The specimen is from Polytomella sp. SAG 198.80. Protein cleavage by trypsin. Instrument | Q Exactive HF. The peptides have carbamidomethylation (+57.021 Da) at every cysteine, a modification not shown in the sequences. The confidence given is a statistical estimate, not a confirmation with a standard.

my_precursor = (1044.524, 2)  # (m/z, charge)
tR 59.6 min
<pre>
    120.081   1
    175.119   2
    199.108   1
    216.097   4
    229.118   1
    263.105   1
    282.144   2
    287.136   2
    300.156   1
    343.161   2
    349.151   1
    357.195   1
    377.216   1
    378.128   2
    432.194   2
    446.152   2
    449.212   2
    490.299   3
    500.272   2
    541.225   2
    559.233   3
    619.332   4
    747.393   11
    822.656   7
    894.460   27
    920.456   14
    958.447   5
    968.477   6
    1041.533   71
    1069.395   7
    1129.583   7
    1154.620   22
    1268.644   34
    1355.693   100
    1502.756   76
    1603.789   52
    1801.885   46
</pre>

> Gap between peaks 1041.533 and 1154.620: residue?
The observed gap, 113.087, agrees with the residue mass of leucine or isoleucine (L/I), 113.084.

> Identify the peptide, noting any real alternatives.
TNAPTTFSNLFFQELTTR (prob. 0.99)

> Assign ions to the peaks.
175.119  y(1)+ +R
377.216  y(3)+ +TT
490.299  y(4)+ +L
619.332  y(5)+ +E
747.393  y(6)+ +Q
894.460  y(7)+ +F
1041.533  y(8)+ +F
1154.620  y(9)+ +L
1268.644  y(10)+ +N
1355.693  y(11)+ +S
1502.756  y(12)+ +F
1603.789  y(13)+ +T
1801.885  y(15)+ +PT
216.097  b(2)+ +TN
287.136  b(3)+ +A
199.108  PT internal
282.144  PTT-H2O internal
300.156  PTT internal
349.151  FSN internal
120.081  Imm-F

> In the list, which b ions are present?
b2 and b3.

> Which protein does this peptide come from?
Cytochrome c peroxidase, mitochondrial (PPAR00522_LOCUS15961, A0A7S0V7B4, Polytomella parva), residues 280 to 297.

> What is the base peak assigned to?
The peak at m/z 1355.693 is assigned to y(11)+, which represents the last 11 residues (SNLFFQELTTR), charge 1+.